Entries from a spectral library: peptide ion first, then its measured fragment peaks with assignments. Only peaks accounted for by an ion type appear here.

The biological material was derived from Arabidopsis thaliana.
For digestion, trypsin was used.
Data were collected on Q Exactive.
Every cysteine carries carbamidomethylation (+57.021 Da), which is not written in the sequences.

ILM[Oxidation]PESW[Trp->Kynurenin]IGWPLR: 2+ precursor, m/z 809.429
- {385.256, 64} (y3)
- {622.830, 35} (y10++)
- {628.362, 72} (y5)
- {696.340, 22} (y11++)
- {741.440, 22} (y6)
- {777.431, 68} (p-CH4SO++)
- {931.514, 26} (y7)
- {1018.553, 80} (y8)
- {1244.647, 1000} (y10)
ID confidence: 90%